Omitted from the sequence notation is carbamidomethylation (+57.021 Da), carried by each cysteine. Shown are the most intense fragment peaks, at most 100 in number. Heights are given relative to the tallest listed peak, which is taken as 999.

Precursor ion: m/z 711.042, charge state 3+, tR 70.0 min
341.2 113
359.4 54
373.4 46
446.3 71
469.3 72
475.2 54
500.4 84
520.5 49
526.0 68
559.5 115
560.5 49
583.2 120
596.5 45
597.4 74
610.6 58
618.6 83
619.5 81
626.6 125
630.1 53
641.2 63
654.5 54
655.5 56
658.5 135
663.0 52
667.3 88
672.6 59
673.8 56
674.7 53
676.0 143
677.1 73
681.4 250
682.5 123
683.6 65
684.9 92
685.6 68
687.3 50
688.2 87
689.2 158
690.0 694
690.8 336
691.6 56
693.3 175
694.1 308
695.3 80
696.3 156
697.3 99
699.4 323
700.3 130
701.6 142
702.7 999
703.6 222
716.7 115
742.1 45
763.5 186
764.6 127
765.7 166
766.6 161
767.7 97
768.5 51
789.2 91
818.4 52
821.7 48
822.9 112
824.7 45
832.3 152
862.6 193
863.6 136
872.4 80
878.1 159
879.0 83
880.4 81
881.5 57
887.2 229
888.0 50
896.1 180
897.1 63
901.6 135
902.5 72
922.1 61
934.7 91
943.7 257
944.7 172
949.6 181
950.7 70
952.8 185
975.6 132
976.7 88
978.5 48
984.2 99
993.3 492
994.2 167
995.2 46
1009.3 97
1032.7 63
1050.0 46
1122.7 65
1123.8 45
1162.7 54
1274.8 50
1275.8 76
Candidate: [Carbamyl]-AILQQLGLNSTCDDSILVK - medium
Precursor neutral mass: 2130.104 Da
Fragment ions: 993.3 [b18(2+)], 943.7 [b17(2+) or y17-H2O(2+)], 887.2 [b16(2+) or y16-H2O(2+)], 862.6 [b8-H2O], 952.8 [y17(2+)], 949.6 [y8], 896.1 [y16(2+)], 693.3 [b6-NH3], 878.1 [b16-H2O(2+)], 832.3 [y15(2+)], 863.6 [b8-H2O isotope], 626.6 [y11(2+)], 559.5 [y5], 341.2 [b3], 984.2 [b18-H2O(2+)], 1009.3 [y18(2+)], 934.7 [b17-H2O(2+)], 880.4 [b8], 597.4 [b5], 469.3 [b4], 950.7 [y8 isotope], 526.0 [y9(2+)], 881.5 [b8 isotope], 359.4 [y3], 560.5 [y5 isotope]

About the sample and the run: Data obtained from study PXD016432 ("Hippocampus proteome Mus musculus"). The sample under study is from Mus musculus. The digestion used trypsin. For these measurements the instrument was Orbitrap Fusion ETD and fragmentation was done by CID. Fragment masses are of low resolution, good to about 0.5 m/z.